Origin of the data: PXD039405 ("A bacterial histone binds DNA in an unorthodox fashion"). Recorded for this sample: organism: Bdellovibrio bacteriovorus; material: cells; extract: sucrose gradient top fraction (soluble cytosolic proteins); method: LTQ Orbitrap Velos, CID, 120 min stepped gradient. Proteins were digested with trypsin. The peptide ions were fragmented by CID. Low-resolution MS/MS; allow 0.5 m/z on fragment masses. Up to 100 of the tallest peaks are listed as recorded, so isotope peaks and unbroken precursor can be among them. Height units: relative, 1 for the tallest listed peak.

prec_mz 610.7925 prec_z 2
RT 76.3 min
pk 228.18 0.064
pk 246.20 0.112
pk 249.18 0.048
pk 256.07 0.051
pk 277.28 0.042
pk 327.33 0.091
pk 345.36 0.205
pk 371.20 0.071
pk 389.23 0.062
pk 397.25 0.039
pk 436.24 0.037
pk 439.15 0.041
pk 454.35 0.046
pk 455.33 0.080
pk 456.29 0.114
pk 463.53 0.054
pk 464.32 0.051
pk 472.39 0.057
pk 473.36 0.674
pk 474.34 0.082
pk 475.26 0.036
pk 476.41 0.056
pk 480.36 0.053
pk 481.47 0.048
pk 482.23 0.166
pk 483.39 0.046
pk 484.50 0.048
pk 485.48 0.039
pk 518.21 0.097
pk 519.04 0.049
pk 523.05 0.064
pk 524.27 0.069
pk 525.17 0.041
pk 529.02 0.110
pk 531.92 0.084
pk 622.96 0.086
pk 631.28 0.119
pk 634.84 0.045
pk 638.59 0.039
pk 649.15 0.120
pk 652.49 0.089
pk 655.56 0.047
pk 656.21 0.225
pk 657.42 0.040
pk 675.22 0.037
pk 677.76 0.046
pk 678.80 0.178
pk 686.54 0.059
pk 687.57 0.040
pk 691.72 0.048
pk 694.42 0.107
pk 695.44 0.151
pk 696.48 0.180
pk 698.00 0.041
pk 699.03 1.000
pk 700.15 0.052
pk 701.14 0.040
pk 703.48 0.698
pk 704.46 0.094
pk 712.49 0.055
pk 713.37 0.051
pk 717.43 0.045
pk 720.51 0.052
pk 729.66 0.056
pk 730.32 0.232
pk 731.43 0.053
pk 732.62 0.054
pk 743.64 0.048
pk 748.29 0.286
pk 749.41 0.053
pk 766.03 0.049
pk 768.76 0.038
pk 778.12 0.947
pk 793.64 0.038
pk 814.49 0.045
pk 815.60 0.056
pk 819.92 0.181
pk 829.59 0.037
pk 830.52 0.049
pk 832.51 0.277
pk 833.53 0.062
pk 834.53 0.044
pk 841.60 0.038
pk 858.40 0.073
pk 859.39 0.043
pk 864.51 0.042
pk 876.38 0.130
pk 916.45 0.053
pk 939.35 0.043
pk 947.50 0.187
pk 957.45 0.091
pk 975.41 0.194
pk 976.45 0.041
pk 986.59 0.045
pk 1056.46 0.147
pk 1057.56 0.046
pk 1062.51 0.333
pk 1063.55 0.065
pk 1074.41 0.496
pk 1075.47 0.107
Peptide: GTDDEMVQVVK [99%]
Calculated monoisotopic mass: 1219.5755 Da; Precursor mass error: -4.1 ppm; Share of listed intensity explained: 49%; Protein's organism: Bdellovibrio bacteriovorus; Stretches of unproven order: G1-T2
Assigned peaks: 703.48 [y6], 473.36 [y4], 1074.41 [b10], 1062.51 [y9], 748.29 [b7], 832.51 [y7], 730.32 [b7-H2O], 345.36 [y3], 975.41 [b9], 947.50 [y8], 1056.46 [b10-H2O], 876.38 [b8], 649.15 [b6], 631.28 [b6-H2O], 456.29 [y4-NH3], 246.20 [y2], 1075.47 [b10 iso1], 518.21 [b5], 704.46 [y6 iso1], 957.45 [b9-H2O], 327.33 [y3-H2O], 531.92 [y9 2+], 474.34 [y4 iso1], 455.33 [y4-H2O], 858.40 [b8-H2O], 371.20 [b4-H2O], 1063.55 [y9 iso1], 228.18 [y2-H2O], 389.23 [b4], 833.53 [y7 iso1], 731.43 [b7-H2O iso1], 749.41 [b7 iso1], 256.07 [b3-H2O], 814.49 [y7-H2O], 976.45 [b9 iso1]